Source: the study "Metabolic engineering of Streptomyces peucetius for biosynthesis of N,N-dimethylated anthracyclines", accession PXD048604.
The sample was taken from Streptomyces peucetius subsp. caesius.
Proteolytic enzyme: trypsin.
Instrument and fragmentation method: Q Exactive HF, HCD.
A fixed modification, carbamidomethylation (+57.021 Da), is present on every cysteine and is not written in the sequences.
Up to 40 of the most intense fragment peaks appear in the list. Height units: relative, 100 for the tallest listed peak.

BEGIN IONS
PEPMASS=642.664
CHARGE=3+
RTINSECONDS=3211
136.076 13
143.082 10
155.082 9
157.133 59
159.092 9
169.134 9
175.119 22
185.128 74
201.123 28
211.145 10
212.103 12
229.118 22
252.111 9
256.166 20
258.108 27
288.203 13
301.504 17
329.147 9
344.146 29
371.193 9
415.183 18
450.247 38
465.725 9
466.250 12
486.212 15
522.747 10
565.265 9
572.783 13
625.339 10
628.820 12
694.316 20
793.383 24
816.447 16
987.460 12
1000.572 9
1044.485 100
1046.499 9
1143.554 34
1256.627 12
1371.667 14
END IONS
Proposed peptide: IAAADLDLVGGHVEDAFGR, probability 0.99
PTMs: none | Elemental formula: C84H132N24O28 | Calculated mass: 1924.9643 Da | Explained intensity: 78% | Bond coverage: 12 of 18 | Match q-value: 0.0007 | Protein match: Tetratricopeptide repeat protein (OGH68_25280, A0ABY6IBT1) | Residues: 258-276 | Protein's organism: Streptomyces peucetius | Observed mass: 1924.970 Da | Termini: one end was not made by the enzyme | Residues the ladder does not order: I1-A2, A4-L6, E14-D15, A16-G18
Annotation: 1044.485: y10+, 185.128: b2+, 157.133: a2+, 450.247: y4+, 1143.554: y11+, 344.146: internal DLD, 201.123: internal DL-CO, 258.108: internal AAD, 793.383: y7+, 229.118: internal DL, 175.119: y1+, 256.166: b3+, 694.316: y6+, 415.183: internal ADLD, 1371.667: y13+, 987.460: y9+, 628.820: y12++, 1256.627: y12+, 143.082: internal AA, 522.747: y10++, 329.147: internal AAAD, 252.111: internal GGH, 465.725: y8++, 371.193: internal AADL